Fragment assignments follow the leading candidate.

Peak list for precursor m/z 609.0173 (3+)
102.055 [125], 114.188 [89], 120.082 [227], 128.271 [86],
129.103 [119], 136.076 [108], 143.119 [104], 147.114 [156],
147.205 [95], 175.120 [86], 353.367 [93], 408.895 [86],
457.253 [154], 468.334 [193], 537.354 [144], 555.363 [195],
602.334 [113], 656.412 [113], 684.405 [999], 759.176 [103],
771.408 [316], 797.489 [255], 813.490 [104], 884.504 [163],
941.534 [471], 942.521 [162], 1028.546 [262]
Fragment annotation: y(1) 147.114 | y(3) 457.253 | y(6) 771.408 | y(9) 1028.546 | b(4) 468.334 | b(5) 555.363 | b(6) 684.405 | b(7) 797.489 | b(9) 941.534 | y(1)-H2O 129.103 | b(5)-H2O 537.354 | a(6) 656.412 | imm(E) 102.055 | imm(F) 120.082 | imm(Y) 136.076
Suggested sequence: RVLVSELSGLSNLFYK
Estimated probability: 99%
Calculated mass: 1824.0145 Da
Share of listed intensity explained: 75%
Cleavages seen: 8 of 15
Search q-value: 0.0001
Precursor neutral mass: 1824.030 Da
Order taken from the database: R1-V4, S8-G9, S11-L13, F14-Y15

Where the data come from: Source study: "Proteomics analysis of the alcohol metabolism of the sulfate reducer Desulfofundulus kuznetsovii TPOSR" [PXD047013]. Species sampled: Desulfofundulus sp. TPOSR. Cell pellets sonicated in Tris-HCl, reduced (DTT), denatured (urea), alkylated (acrylamide), protein aggregation capture on magnetic beads, trypsin digestion, C8 cleanup; nanoLC C18 50 min gradient, Orbitrap Exploris 480 MS/MS, label-free quantification. Peptides were generated by digestion with trypsin. Setup: Orbitrap Exploris 480, HCD.